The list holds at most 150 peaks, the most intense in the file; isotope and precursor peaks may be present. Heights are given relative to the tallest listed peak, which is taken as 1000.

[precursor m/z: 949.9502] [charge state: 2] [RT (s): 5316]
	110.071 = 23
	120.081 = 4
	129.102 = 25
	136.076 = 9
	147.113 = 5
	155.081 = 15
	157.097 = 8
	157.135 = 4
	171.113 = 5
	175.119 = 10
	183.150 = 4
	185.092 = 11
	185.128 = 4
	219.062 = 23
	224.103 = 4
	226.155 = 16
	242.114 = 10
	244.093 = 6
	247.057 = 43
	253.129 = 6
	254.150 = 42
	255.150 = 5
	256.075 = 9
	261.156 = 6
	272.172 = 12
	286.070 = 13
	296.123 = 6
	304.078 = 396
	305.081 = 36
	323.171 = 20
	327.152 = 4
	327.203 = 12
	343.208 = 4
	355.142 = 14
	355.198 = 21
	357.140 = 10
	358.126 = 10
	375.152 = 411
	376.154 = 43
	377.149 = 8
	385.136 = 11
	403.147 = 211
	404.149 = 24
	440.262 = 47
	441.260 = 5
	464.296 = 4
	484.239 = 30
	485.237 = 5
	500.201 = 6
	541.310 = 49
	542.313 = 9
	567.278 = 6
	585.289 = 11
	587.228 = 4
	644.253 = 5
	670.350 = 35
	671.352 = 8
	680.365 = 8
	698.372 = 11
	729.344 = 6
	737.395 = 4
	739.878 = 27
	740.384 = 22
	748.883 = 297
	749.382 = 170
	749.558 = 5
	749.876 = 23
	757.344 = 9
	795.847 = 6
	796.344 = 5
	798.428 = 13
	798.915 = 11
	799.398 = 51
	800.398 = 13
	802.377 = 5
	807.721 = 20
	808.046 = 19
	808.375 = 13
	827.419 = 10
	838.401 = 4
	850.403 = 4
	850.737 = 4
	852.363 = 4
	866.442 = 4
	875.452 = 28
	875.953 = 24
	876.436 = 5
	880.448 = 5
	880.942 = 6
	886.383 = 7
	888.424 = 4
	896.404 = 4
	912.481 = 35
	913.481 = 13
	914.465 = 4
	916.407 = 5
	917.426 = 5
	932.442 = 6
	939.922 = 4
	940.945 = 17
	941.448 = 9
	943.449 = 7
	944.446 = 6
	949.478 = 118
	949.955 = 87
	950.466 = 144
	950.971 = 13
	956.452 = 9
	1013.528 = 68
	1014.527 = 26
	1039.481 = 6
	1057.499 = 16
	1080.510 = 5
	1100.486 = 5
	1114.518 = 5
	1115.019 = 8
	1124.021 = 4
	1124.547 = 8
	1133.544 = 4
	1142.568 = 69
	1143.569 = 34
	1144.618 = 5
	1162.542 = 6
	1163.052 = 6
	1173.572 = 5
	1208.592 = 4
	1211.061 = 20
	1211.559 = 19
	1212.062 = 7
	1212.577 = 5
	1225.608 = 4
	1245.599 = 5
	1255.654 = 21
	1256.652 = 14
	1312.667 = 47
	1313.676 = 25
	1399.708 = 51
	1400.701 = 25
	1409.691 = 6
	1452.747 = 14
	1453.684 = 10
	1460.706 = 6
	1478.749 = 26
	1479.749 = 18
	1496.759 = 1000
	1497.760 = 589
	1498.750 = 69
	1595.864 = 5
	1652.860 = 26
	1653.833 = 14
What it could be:
  C[Methylthio]PGVPSGLETLEETPAPR [firm]
Mods: methylthio (MMTS) blocking on C1
Molecular formula: C80H131N21O28S2
Mass error: -2.9 ppm
Explained intensity: 83%
Cleavages seen: 17 of 17
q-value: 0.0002
Protein match: Sulfotransferase 1A1 (Sult1a1, P17988)
Organism: Rattus norvegicus
Order not shown by the fragments: none
Fragment ions: 129.102 GV-CO internal | 155.081 PG internal | 157.097 GV internal | 171.113 GL internal | 175.119 y(1) | 185.092 PS internal | 219.062 a(2) | 224.103 PSG-H2O internal | 242.114 PSG internal | 247.057 b(2) | 254.150 PGV internal | 272.172 y(2) | 286.070 b(3)-H2O | 304.078 b(3) | 305.081 b(3) 13C | 343.208 y(3) | 355.198 PSGL internal | 375.152 a(4) | 376.154 a(4) 13C | 385.136 b(4)-H2O | 403.147 b(4) | 404.149 b(4) 13C | 440.262 y(4) | 484.239 PSGLE internal | 500.201 b(5) | 541.310 y(5) | 542.313 y(5) 13C | 585.289 PSGLET internal | 587.228 b(6) | 644.253 b(7) | 670.350 y(6) | 671.352 y(6) 13C | 729.344 a(8) | 739.878 y(14)-H2O^2 | 740.384 y(14)-H2O^2 13C | 748.883 y(14)^2 | 749.382 y(14)^2 13C | 757.344 b(8) | 799.398 y(7) | 800.398 y(7) 13C | 866.442 y(17)-H2O^2 | 875.452 y(17)^2 | 875.953 y(17)^2 13C | 886.383 b(9) | 912.481 y(8) | 913.481 y(8) 13C | 940.945 parent-H2O^2 | 941.448 parent-H2O^2 13C | 949.955 parent^2 | 1013.528 y(9) | 1014.527 y(9) 13C | 1124.547 y(10)-H2O | 1142.568 y(10) | 1143.569 y(10) 13C | 1255.654 y(11) | 1256.652 y(11) 13C | 1312.667 y(12) | 1313.676 y(12) 13C | 1399.708 y(13) | 1400.701 y(13) 13C | 1478.749 y(14)-H2O | 1479.749 y(14)-H2O 13C | 1496.759 y(14) | 1497.760 y(14) 13C | 1498.750 y(14) 13C2 | 1652.860 y(16)

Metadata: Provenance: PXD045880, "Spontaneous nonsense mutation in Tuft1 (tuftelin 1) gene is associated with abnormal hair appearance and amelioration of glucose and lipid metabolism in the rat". Sample origin: Rattus norvegicus. The study asks how a spontaneous nonsense mutation in the Tuft1 gene, found in the BXH6 recombinant inbred rat strain, affects glucose and lipid metabolism. Liver proteomes of four wild-type and four Tuft1 mutant BXH6 rats were compared by label-free DDA proteomics. Sample details: strain: BXH6 recombinant inbred; material: liver; genotype: wild type. Proteins were proteolysed with trypsin. Instrument used: Orbitrap Exploris 480. Fragmentation used: HCD.